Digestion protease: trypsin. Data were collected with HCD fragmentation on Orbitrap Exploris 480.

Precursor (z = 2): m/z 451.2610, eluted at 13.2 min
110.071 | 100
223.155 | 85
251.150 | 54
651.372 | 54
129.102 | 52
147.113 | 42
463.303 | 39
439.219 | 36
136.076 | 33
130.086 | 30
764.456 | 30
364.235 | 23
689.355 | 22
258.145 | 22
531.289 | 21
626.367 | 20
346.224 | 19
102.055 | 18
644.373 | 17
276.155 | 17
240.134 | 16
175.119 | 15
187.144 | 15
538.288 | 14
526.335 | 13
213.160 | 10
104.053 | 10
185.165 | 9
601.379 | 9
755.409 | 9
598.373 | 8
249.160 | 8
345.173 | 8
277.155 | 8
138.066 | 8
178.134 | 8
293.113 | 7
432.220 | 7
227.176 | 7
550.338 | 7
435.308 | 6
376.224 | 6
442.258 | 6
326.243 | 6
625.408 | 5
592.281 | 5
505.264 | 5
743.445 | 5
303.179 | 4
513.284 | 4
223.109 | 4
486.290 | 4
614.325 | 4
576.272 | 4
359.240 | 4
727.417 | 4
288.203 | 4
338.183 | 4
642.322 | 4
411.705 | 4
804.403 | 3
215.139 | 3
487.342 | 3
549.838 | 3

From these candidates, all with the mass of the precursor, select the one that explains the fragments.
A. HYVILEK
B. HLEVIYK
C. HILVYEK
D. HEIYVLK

Candidate C: HILVYEK. b and y ion matches: 6 for A, 6 for B, 11 for C and 4 for D.

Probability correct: 99%
Ions assigned: 110.071 [H immonium], 223.155 [a2], 251.150 [b2], 651.372 [y5], 129.102 [y1-H2O], 147.113 [y1], 463.303 [b4], 439.219 [y3], 136.076 [Y immonium], 130.086 [y1-NH3], 764.456 [y6], 364.235 [b3], 258.145 [y2-H2O], 626.367 [b5], 346.224 [b3-H2O], 102.055 [E immonium], 276.155 [y2], 538.288 [y4], 213.160 [int(LV)], 185.165 [int(LV-CO)], 755.409 [b6], 598.373 [a5], 293.113 [int(YE)], 227.176 [int(IL)], 435.308 [a4], 376.224 [int(LVY)], 442.258 [p-H2O++], 326.243 [int(ILV)], 505.264 [int(LVYE)], 727.417 [a6]
Probable second peptide in the scan: GTVIVEGAR (2+, m/z 451.26): 175.119 [y1], 303.179 [y3], 432.220 [y4], 531.289 [y5], 644.373 [y6], 743.445 [y7]